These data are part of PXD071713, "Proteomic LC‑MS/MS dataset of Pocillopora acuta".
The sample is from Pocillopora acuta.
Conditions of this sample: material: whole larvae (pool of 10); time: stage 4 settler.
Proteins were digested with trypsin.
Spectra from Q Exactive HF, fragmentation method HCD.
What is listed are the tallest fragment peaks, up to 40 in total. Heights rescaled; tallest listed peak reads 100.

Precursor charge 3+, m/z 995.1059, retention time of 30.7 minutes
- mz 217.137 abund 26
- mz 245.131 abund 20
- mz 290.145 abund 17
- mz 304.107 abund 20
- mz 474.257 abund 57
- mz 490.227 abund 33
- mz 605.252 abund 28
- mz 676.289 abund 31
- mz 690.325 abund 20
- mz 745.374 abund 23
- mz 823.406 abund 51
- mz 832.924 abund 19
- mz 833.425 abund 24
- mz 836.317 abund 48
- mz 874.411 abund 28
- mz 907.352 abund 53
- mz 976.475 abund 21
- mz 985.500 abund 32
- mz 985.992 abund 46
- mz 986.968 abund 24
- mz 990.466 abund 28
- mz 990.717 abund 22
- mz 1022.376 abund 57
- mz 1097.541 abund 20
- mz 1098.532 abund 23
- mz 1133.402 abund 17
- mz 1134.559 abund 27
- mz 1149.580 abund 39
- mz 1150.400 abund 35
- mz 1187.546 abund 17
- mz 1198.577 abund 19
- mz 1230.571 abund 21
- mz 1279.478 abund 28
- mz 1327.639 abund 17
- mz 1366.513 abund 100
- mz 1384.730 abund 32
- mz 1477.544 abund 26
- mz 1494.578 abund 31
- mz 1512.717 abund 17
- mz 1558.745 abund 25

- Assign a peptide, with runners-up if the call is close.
  LMEEKNELFQNLQSEQDAC[Carbamidomethyl]ADAEDR (prob. 99%)

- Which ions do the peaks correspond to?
  290.145 is y2; 490.227 is y4; 605.252 is y5; 676.289 is y6; 836.317 is y7; 907.352 is y8; 1022.376 is y9; 1279.478 is y11; 1366.513 is y12; 1494.578 is y13; 245.131 is b2; 874.411 is b7; 1134.559 is b9; 745.374 is b12(2+); 1133.402 is y10-NH3; 1477.544 is y13-NH3; 217.137 is a2